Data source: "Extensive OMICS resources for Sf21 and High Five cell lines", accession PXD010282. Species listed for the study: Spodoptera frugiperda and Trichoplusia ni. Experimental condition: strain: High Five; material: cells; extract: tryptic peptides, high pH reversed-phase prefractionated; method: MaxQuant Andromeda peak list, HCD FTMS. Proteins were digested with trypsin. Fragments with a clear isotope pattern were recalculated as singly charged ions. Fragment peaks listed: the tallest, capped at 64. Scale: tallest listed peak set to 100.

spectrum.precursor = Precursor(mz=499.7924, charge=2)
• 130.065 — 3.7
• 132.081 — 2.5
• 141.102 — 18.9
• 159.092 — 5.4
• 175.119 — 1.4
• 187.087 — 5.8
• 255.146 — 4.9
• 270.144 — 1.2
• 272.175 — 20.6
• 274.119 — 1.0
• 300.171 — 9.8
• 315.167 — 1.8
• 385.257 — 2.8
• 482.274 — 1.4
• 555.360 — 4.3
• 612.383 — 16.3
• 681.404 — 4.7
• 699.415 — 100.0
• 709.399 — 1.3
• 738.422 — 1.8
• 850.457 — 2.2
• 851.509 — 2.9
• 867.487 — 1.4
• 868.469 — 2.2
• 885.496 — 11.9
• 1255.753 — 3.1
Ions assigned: 175.119 is y1 +R | 272.175 is y2 +P | 385.257 is y3 +L | 555.360 is y5 +GL | 612.383 is y6 +G | 699.415 is y7 +S | 885.496 is y8 +W | 300.171 is b2 +LW | 255.146 is y2-NH3 | 681.404 is y7-H2O | 867.487 is y8-H2O | 868.469 is y8-NH3 | 709.399 is b7-H2O | 274.119 is internal WS | 315.167 is internal SGGL | 159.092 is W immonium
Best match: LWSGGLLPR, probability 99%
Modified residues: none; Calculated monoisotopic mass: 997.5709 Da; Precursor error: -0.7 ppm; Share of listed intensity explained: 81%; Bonds covered: 7 of 8; Observed mass: 997.570 Da